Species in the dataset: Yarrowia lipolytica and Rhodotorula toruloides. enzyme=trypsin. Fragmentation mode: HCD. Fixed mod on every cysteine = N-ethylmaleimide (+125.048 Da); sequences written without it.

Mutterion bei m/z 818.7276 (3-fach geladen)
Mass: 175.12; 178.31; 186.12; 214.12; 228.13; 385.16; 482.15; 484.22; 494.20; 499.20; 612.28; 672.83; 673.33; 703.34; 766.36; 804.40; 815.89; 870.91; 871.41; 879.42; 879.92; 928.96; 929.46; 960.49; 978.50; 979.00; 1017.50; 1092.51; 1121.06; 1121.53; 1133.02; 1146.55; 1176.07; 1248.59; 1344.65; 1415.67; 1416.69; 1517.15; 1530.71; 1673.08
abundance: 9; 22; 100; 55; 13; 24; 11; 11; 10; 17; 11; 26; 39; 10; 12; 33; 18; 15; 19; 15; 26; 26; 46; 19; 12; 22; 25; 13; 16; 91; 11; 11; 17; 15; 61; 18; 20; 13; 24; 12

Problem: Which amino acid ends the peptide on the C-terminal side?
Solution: The residue is arginine (R).

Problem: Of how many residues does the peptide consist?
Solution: Length: 22 residues.

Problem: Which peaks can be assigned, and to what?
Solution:
m/z 175.12: y1 +R
m/z 703.34: y5
m/z 804.40: y6 +T
m/z 960.49: y8 +GV
m/z 1017.50: y9 +G
m/z 1146.55: y10 +E
m/z 1344.65: y12 +PT
m/z 672.83: y12++
m/z 1415.67: y13 +A
m/z 1530.71: y14 +D
m/z 879.42: y16++ +QV
m/z 928.96: y17++ +V
m/z 978.50: y18++ +V
m/z 1092.51: y19++ +C
m/z 214.12: b2 +NV
m/z 499.20: b4 +GC
m/z 870.91: y16-NH3++
m/z 186.12: a2
m/z 228.13: internal VQ
m/z 673.33: y12++ 13C
m/z 871.41: y16-NH3++ 13C
m/z 879.92: y16++ 13C
m/z 929.46: y17++ 13C
m/z 979.00: y18++ 13C

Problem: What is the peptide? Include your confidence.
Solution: NVGCVVQVDAPTEGGVTEYVHR
Probability: 0.99

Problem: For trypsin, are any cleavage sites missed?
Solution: No site was missed.

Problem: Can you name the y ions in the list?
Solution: y1, y5, y6, y8, y9, y10, y12, y13, y14, y16, y17, y18 and y19.

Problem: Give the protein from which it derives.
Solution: ATP-dependent RNA helicase (RHTO0S_08e08152g, A0A061B281, Rhodotorula toruloides), residues 713 to 734 (other genes whose proteins hold it: 2).

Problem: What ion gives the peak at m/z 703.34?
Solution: The ion y5 gives the peak at m/z 703.34; it corresponds to the last 5 residues (EYVHR), charge 1+.